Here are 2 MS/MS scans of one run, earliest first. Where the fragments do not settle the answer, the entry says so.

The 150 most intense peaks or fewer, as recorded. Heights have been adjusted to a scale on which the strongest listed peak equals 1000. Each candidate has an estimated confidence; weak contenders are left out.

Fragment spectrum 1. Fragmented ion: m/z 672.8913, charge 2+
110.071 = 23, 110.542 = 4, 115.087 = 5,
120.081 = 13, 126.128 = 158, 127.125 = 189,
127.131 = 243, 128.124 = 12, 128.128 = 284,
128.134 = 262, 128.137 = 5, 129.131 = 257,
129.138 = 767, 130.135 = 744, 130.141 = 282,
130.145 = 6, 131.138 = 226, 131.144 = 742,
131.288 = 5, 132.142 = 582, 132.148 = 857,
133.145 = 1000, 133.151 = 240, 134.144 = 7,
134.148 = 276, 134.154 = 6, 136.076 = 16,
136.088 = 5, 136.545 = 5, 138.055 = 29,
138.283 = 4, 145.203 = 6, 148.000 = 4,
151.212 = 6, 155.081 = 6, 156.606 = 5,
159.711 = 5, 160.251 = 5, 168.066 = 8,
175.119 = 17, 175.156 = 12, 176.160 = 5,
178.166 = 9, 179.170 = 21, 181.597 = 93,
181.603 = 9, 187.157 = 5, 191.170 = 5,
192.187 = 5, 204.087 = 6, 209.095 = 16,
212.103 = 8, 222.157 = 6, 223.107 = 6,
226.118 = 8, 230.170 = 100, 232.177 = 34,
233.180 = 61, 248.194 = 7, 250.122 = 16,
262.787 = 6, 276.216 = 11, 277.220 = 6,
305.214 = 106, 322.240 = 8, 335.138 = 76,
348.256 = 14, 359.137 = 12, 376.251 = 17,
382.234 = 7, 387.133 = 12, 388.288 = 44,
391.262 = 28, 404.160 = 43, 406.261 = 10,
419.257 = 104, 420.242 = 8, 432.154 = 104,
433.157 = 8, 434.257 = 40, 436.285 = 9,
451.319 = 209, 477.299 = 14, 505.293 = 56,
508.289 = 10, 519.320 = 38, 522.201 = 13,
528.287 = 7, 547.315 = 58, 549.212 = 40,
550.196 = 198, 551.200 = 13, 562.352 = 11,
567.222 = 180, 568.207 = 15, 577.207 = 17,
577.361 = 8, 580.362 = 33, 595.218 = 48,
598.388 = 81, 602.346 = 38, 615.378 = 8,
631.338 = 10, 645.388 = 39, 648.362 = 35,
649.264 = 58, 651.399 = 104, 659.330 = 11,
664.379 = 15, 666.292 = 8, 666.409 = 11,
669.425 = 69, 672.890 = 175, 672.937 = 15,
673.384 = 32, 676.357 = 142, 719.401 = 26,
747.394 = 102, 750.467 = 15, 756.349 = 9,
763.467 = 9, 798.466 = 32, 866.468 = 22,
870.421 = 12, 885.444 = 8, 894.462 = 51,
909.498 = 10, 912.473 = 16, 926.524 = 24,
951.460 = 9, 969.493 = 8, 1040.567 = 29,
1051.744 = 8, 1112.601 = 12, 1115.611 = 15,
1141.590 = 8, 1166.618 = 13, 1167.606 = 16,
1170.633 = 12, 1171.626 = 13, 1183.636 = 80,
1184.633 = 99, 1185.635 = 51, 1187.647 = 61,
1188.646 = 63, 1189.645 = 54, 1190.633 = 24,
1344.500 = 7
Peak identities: no ion series assigned
Candidate peptides: unknown

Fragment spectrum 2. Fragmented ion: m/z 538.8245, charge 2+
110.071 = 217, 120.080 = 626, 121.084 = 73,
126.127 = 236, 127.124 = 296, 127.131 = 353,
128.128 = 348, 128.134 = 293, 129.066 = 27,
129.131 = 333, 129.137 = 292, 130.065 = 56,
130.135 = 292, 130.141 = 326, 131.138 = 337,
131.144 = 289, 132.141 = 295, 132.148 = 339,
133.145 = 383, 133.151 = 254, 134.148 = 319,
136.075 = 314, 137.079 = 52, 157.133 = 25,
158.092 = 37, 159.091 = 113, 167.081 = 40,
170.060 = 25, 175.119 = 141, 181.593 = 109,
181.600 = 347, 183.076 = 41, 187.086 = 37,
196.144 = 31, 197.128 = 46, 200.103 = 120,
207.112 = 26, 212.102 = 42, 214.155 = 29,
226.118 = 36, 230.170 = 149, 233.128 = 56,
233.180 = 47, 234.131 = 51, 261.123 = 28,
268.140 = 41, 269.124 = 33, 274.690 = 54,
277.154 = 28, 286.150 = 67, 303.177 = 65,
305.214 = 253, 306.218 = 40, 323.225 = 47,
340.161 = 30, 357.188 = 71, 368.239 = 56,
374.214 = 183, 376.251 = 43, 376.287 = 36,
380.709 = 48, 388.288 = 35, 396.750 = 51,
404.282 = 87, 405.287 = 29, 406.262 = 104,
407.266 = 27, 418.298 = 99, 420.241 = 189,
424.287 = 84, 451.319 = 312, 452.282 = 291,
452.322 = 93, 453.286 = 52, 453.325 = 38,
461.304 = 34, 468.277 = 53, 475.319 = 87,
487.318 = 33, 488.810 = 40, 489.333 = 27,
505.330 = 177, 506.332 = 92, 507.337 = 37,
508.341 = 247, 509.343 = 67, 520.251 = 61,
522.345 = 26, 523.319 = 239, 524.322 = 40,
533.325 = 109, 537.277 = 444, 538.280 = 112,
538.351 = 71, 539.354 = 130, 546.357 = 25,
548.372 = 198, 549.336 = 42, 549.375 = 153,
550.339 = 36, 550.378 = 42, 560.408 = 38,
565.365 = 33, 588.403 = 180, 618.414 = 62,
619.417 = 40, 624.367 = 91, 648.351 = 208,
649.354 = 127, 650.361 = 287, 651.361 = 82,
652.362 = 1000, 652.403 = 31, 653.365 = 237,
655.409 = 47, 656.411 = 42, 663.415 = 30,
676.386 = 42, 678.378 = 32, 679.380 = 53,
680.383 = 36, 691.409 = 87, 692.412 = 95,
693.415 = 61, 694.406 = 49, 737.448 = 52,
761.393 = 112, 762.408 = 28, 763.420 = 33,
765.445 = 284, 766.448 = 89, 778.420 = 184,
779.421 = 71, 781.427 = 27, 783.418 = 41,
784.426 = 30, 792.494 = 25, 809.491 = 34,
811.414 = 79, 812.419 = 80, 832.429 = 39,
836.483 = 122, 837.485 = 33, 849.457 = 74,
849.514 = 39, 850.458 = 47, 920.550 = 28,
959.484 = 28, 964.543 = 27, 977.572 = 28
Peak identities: no ion series assigned
Candidate peptides: unassigned

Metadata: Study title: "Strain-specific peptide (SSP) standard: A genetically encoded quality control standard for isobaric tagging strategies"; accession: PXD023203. Biological source: Mus musculus. Sample conditions: material: liver; mixed channels: liver from 8 mouse strains (129S1/SvImJ, A/J, C57BL/6J, CAST/EiJ, NOD/ShiLtJ, NZO/HlLtJ, PWK/PhJ, WSB/EiJ). The protease used was trypsin. Measured on Orbitrap Eclipse (HCD).